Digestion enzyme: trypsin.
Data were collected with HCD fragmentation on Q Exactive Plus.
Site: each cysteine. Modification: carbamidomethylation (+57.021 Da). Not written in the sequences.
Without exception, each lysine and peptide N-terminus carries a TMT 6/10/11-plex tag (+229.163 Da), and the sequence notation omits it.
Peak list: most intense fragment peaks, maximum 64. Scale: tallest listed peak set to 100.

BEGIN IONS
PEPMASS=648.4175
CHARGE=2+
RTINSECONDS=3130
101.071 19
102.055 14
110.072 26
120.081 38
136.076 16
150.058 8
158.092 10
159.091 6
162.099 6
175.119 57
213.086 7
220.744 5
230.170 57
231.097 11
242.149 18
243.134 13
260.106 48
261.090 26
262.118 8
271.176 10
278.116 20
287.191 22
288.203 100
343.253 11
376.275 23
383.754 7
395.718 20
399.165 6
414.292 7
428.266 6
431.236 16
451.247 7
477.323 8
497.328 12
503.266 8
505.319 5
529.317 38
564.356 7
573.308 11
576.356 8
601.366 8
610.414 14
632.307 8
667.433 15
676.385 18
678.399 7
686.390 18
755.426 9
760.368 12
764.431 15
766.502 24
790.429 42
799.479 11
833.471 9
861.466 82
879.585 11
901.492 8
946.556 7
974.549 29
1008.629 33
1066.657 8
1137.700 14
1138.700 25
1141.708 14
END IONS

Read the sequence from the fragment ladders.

The uncharged mass of the precursor at m/z 648.4175 (2+) is 1294.820 Da.

The b series is read from the N-terminus and starts from a proton (1.007):
b1 287.191: +286.184 = G with the terminal +229.16
b3 497.328: +210.137 = tentatively L/I + P, order unknown
b4 610.414: +113.086 = L/I
b5 667.433: +57.019 = G
b6 766.502: +99.069 = V
b7 879.585: +113.083 = L/I
b8 1008.629: +129.044 = E
Last b ion to whole peptide (MH+, less water): 269.19 = tentatively L/I + R, order unknown

Partial sequence: G[gap 210.137]LGVLE[gap 269.19]. L is written for L/I.

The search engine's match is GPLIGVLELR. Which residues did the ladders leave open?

The gap of 210.137 is PL, calculated 210.137.
The gap of 269.19 is LR, calculated 269.185.
Total: 1294.818 Da calculated, 1294.820 Da from the precursor.

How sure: 99%
Peak labels: Imm-E = 102.055, y(1)-NH3 = 158.092, y(1) = 175.119, intact tag = 230.170, y(2)-NH3 = 271.176, b(1) = 287.191, y(2) = 288.203, b(3) = 497.328, y(9)++ = 505.319, b(4) = 610.414, b(5) = 667.433, b(6) = 766.502, b(7) = 879.585, b(8) = 1008.629